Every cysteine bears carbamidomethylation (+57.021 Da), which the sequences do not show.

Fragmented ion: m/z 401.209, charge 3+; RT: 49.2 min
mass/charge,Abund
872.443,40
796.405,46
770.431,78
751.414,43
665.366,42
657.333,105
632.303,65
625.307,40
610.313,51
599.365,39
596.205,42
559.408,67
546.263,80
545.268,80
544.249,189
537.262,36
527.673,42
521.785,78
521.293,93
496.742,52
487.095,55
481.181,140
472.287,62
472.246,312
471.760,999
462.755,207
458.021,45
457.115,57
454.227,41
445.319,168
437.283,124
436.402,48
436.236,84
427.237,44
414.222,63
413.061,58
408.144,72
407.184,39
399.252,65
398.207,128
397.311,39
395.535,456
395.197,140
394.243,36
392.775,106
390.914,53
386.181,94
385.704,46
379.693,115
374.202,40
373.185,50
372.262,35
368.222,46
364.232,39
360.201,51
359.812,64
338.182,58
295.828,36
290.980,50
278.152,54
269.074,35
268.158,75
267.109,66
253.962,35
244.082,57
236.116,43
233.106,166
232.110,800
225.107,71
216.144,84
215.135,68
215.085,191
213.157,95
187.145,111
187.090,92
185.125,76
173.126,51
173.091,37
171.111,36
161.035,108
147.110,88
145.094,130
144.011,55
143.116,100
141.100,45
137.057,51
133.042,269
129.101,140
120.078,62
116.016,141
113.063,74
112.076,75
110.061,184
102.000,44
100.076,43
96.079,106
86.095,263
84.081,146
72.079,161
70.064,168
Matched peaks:
- immonium V, 72.079
- immonium K-NH3, 84.081
- immonium L/I, 86.095
- y1-H2O, 129.101
- a1, 133.042
- internal VA-CO, 143.116
- y1, 147.110
- internal VA, 171.111
- internal AT, 173.091
- internal TL, 215.135
- a2, 232.110
- internal HE, 267.109
- y2, 278.152
- internal LLH, 364.232
- parent-H2O³⁺, 395.197
- parent-NH3³⁺, 395.535
- b7²⁺, 398.207
- y7-H2O²⁺, 427.237
- y7²⁺, 436.236
- y8-H2O²⁺, 462.755
- y8²⁺, 471.760
- y9²⁺, 521.293
- y4, 544.249
- b5, 545.268
- y5, 657.333
- y6, 770.431
Candidate: CVATLLHEMK
Assignment confidence: confident
Competing matches: none close
PTMs: only the fixed ones
Monoisotopic mass: 1200.5995 Da
Intensity explained: 47%
Backbone bonds with an ion: 9 of 9
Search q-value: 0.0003
Precursor neutral mass: 1200.605 Da
Order taken from the database: none

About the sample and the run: In terms of species, the sample is from Morus alba. The protease used was trypsin. Instrument used: 6550 iFunnel Q-TOF LC/MS. Fragmentation used: CID.